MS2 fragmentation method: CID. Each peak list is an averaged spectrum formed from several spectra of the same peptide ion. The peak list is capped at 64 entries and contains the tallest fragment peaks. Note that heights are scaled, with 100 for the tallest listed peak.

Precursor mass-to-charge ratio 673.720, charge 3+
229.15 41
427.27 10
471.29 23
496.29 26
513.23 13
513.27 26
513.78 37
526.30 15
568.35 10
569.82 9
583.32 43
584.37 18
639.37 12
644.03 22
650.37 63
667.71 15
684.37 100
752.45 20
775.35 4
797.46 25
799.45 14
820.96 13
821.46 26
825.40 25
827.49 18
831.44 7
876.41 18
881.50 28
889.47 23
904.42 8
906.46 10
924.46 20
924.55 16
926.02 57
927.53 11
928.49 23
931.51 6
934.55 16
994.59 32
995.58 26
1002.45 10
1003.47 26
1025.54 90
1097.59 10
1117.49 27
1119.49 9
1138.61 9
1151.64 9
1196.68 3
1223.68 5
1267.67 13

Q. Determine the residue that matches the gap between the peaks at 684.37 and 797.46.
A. The distance between the peaks is 113.09, which fits the residue mass of leucine or isoleucine (L/I), 113.08.

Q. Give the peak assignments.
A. int(PLFL) (471.29); y4 (496.29); y9++ (513.27); b5 (526.30); int(PPLFL) (568.35); y10++ (569.82); y5 (583.32); int(PLFLI) (584.37); b6 (639.37); precursor-H2O+++ (667.71); y6 (684.37); b7 (752.45); y7 (797.46); y14++ (820.96); b8 (881.50); y16++ (926.02); y8 (928.49); b9 (994.59); y9 (1025.54); y10 (1138.61); y11 (1267.67)

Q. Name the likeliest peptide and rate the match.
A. APPLFLIELPMLTSALHR (99%)

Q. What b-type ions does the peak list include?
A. b5, b6, b7, b8 and b9.